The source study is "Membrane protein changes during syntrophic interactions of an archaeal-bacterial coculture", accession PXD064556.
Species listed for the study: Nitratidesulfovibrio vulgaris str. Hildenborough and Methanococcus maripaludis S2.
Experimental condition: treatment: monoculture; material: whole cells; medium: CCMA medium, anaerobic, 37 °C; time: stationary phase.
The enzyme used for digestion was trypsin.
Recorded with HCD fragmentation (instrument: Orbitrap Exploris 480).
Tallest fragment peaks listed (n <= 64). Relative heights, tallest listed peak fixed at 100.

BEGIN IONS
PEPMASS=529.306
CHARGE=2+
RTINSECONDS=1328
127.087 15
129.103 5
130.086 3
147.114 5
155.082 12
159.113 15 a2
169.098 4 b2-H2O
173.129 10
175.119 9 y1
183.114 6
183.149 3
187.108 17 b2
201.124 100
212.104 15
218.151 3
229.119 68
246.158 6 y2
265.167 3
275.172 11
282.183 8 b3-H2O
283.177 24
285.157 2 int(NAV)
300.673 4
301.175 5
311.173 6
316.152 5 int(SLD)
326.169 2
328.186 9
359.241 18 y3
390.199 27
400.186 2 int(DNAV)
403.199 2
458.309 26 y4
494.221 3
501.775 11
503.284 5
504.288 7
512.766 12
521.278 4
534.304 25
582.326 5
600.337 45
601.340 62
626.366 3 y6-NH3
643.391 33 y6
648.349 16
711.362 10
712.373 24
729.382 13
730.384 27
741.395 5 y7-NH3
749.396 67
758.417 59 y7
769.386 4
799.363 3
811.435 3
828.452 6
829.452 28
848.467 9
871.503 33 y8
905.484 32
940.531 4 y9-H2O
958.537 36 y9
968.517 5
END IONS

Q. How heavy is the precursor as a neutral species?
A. First m/z − 1.00728, then × 2: 1056.597 Da.

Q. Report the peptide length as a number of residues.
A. It has 10 residues.

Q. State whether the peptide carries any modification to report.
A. The answer is no.

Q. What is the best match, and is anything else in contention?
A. VSLDNAVIAR - almost certain

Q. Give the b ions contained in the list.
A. b2.

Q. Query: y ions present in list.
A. y1, y2, y3, y4, y6, y7, y8 and y9.